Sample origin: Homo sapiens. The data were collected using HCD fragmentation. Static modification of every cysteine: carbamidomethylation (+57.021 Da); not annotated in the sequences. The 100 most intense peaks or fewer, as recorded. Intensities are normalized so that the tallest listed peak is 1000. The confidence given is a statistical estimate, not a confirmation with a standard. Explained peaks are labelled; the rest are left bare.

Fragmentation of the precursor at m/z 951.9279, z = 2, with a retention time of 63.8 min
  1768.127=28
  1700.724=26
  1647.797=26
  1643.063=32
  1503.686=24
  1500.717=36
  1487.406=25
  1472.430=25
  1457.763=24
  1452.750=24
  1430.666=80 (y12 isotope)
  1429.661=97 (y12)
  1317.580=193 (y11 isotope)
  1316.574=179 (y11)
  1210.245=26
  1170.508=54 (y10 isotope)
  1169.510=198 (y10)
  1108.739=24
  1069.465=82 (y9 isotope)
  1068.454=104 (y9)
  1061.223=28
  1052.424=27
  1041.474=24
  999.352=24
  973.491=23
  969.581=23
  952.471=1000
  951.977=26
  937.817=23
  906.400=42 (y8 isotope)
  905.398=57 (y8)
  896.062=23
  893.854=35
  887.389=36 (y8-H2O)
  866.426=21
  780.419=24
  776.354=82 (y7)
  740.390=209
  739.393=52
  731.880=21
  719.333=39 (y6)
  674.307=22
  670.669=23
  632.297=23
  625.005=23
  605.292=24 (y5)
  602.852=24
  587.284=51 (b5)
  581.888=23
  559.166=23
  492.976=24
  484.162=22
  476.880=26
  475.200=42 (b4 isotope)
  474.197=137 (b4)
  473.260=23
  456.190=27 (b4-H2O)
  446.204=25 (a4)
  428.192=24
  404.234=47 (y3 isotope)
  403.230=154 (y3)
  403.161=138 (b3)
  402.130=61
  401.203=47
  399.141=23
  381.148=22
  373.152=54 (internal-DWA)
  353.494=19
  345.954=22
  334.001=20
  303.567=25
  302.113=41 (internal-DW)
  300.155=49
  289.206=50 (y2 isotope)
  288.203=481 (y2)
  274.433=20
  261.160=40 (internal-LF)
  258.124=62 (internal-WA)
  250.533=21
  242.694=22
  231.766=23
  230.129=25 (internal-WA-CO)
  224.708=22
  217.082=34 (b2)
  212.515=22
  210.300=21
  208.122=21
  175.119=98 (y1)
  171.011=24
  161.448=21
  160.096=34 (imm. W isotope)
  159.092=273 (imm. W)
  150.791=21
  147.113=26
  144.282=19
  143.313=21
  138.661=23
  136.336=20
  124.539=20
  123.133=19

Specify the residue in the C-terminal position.
R (arginine).

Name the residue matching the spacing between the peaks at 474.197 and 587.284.
That is a gap of 113.087, so it matches leucine or isoleucine (L/I) (residue mass 113.084).

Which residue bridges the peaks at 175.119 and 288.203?
Gap: 113.084 | Match: leucine or isoleucine (L/I) | Residue mass: 113.084

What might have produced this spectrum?
TDWALFTYEGNSN(deam)DIR [probable, 95%]

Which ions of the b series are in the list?
b2, b3, b4 and b5.

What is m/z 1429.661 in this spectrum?
m/z: 1429.661 | Ion: y12 | Description: the last 12 residues (LFTYEGNSNDIR), charge 1+

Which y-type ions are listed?
y1, y2, y3, y5, y6, y7, y8, y9, y10, y11 and y12.

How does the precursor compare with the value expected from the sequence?
Calculation gives m/z 951.9289, hence an error of -1.0 ppm.